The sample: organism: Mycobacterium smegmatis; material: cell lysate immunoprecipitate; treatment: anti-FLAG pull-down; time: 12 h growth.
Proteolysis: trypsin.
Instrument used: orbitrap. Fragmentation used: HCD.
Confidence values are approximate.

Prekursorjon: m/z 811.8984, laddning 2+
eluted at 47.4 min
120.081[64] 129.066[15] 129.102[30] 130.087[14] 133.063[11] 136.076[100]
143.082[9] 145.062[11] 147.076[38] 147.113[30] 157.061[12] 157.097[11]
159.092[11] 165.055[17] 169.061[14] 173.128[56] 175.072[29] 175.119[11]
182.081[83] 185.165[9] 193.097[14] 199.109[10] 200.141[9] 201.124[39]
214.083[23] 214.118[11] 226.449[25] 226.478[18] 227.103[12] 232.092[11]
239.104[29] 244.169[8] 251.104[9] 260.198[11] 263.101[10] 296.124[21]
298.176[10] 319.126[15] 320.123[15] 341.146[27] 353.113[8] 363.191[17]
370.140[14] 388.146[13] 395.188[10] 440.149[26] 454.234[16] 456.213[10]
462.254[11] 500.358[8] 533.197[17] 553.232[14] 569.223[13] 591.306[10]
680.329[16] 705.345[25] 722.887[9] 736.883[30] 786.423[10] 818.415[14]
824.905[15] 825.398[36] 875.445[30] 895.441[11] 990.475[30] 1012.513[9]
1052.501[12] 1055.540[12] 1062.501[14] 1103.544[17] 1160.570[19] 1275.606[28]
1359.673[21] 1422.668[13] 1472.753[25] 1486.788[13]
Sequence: SLFDGLDGINEVTDK
Match probability: 99%
Mods: none
Chemical formula: C70H111N17O27
Calculated mass: 1621.7835 Da
Bond coverage: 12 of 14
Observed mass: 1621.782 Da
Residues the ladder does not order: S1-L2, T13-D14
Marked peaks: y1+ +K at 147.113, y3+ +TD at 363.191, y4+ +V at 462.254, y5+ +E at 591.306, y6+ +N at 705.345, y7+ +I at 818.415, y8+ +G at 875.445, y9+ +D at 990.475, y10+ +L at 1103.544, y11+ +G at 1160.570, y12+ +D at 1275.606, y13+ +F at 1422.668, b2+ +SL at 201.124, y1-H2O+ at 129.102, y1-NH3+ at 130.087, a2+ at 173.128, internal-FDG at 320.123, imm F at 120.081